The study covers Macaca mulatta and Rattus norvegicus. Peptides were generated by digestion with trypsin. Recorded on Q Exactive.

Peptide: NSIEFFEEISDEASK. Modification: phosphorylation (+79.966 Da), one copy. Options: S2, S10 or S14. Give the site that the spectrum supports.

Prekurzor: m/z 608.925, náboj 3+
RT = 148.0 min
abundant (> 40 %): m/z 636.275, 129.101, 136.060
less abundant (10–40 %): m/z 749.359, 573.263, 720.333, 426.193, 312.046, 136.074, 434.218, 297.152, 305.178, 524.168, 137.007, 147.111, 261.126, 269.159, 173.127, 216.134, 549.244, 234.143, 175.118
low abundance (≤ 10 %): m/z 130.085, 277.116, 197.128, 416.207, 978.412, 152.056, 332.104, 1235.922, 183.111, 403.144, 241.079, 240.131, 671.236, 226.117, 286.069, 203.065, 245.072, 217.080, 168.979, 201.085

The modification lies on S2, hence NS[Phospho]IEFFEEISDEASK. S2 fits b4 at 524.168, y6 at 636.275 and y7 at 749.359; the alternative, S10, fails to. S2, not S14, is consistent with y4 at 434.218, y6 at 636.275 and y7 at 749.359.

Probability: 0.99
Peaks accounted for: [(129.101, "y1-H2O"), (130.085, "y1-NH3"), (147.111, "y1"), (201.085, "internal-EA"), (203.065, "internal-SD"), (216.134, "y2-H2O"), (217.080, "internal-DE-CO"), (234.143, "y2"), (245.072, "internal-DE"), (277.116, "internal-EF"), (297.152, "b3-H3PO4"), (305.178, "y3"), (332.104, "internal-SDE"), (403.144, "internal-SDEA"), (416.207, "y4-H2O"), (426.193, "b4-H3PO4"), (434.218, "y4"), (524.168, "b4"), (549.244, "y5"), (573.263, "b5-H3PO4"), (636.275, "y6"), (671.236, "b5"), (720.333, "b6-H3PO4"), (749.359, "y7"), (978.412, "b8-H3PO4")]